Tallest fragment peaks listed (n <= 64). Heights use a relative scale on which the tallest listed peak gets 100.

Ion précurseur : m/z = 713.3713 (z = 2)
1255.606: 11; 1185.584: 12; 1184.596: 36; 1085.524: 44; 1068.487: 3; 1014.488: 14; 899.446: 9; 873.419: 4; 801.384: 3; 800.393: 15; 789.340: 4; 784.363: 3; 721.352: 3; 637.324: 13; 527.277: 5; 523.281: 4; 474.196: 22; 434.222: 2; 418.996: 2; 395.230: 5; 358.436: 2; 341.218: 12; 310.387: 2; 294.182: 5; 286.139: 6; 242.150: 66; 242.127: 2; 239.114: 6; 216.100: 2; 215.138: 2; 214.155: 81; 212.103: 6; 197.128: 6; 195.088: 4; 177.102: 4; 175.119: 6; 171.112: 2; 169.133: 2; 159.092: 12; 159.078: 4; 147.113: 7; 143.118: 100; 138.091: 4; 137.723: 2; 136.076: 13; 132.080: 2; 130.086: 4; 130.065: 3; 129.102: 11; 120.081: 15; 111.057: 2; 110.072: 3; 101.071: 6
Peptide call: (cam)-LAVADVYNQTFK
Match confidence: likely, 80%
Lower-ranked matches: -
Labelled peaks:
* 143.12 = a1
* 214.16 = a2
* 242.15 = b2
* 1085.52 = y9
* 1184.60 = y10
* 800.39 = y6
* 120.08 = F immonium
* 1014.49 = y8
* 136.08 = Y immonium
* 637.32 = y5
* 341.22 = b3
* 129.10 = y1-H2O
* 899.45 = y7
* 147.11 = y1
* 286.14 = int. VAD
* 101.07 = Q immonium
* 527.28 = b5
* 395.23 = y3
* 294.18 = y2
* 523.28 = y4
* 130.09 = y1-NH3
* 1068.49 = y9-NH3
* 171.11 = b1

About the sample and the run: Sample from Flavobacterium johnsoniae. Recorded for this sample: strain: CJ1827 (streptomycin-resistant derivative of ATCC 17061); material: cell lysate; medium: Casitone Yeast Extract (CYE); extract: anti-GFP co-immunoprecipitation after DSSO cross-linking. Digest: trypsin. Run on Q Exactive Plus. Fragments with a clear isotope pattern were recalculated as singly charged ions.